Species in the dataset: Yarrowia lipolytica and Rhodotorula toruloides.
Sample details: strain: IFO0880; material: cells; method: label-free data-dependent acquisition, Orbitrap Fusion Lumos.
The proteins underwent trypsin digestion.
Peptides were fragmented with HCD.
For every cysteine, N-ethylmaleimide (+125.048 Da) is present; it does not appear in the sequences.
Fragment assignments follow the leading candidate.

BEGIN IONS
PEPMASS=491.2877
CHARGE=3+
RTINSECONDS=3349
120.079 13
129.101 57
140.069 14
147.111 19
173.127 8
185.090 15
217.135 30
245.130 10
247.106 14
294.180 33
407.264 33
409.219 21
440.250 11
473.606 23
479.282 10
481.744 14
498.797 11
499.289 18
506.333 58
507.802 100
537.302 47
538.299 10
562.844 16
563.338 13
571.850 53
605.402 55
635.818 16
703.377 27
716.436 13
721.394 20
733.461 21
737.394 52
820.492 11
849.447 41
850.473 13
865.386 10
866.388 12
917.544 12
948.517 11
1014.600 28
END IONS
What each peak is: {"507.80": "y9²⁺", "506.33": "y4", "129.10": "y1-H2O", "605.40": "y5", "571.85": "y10²⁺", "537.30": "b5-H2O", "849.45": "b8-H2O", "407.26": "y3", "294.18": "y2", "1014.60": "y9", "733.46": "y6", "721.39": "b7-H2O", "147.11": "y1", "499.29": "y9-NH3²⁺", "562.84": "y10-H2O²⁺", "185.09": "int PS", "716.44": "y6-NH3", "120.08": "F immonium", "563.34": "y10-NH3²⁺", "917.54": "y8", "820.49": "y7", "498.80": "y9-H2O²⁺", "440.25": "b4-H2O", "948.52": "b9-H2O"}
Proposed sequence: ETVKPPSQVVLFK
Confidence: 0.99
Runners-up: none close
Modified residues: none
Chemical formula: C69H114N16O19
Backbone bonds with an ion: 10 of 12
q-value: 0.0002